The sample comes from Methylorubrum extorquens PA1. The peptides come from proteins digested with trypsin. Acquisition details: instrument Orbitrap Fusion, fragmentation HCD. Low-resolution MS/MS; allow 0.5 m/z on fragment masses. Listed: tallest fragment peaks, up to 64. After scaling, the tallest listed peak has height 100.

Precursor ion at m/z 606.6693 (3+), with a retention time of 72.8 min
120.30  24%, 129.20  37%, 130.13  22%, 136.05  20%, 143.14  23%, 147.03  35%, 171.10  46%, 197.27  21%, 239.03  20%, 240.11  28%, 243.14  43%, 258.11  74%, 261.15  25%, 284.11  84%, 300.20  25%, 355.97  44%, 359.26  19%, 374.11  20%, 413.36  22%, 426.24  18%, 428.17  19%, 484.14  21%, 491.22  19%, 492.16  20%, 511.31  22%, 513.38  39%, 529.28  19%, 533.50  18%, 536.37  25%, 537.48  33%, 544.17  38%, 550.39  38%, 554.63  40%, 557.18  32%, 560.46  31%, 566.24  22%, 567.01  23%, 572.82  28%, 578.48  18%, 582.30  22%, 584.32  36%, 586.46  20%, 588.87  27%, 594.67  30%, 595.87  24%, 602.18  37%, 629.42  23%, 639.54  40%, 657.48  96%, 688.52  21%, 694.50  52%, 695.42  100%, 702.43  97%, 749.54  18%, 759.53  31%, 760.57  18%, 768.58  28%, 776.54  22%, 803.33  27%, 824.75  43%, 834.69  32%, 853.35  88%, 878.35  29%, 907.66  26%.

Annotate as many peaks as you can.
143.14 -> a(2), 147.03 -> y(1), 171.10 -> b(2), 243.14 -> y(2)-H2O, 261.15 -> y(2), 284.11 -> b(3), 374.11 -> y(3), 413.36 -> b(4), 560.46 -> y(4), 639.54 -> y(11)(2+), 657.48 -> y(5), 824.75 -> y(14)(2+), 853.35 -> y(15)(2+), 907.66 -> y(7)

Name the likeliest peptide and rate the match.
LGLEQGEAIIHPWINK (secure)

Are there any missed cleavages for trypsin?
It has none.